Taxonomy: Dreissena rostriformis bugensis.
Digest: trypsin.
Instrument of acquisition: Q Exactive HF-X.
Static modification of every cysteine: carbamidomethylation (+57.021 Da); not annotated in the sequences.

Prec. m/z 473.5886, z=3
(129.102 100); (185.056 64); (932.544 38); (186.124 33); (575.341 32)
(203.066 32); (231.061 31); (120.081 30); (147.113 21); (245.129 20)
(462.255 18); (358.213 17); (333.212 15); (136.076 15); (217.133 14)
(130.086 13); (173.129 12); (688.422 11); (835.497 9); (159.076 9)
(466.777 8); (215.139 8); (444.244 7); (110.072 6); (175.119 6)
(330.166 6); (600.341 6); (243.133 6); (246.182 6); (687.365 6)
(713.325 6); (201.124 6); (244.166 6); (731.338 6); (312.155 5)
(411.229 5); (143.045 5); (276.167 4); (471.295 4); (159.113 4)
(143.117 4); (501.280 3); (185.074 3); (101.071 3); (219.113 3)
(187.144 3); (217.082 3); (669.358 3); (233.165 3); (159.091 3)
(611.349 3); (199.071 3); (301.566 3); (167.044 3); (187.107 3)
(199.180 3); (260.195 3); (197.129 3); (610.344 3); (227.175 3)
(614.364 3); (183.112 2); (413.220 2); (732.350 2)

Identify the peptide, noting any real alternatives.
DDAGKPFILESVK (very strong, 99%)

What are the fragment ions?
129.102 y1-H2O; 932.544 y8; 575.341 y5; 203.066 a2; 231.061 b2; 120.081 imm. F; 147.113 y1; 462.255 y4; 358.213 int PFI; 333.212 y3; 130.086 y1-NH3; 688.422 y6; 835.497 y7; 466.777 y8 2+; 444.244 y4-H2O; 330.166 int LES; 600.341 int PFILE; 246.182 y2; 713.325 b7-H2O; 731.338 b7; 312.155 int LES-H2O; 471.295 int PFIL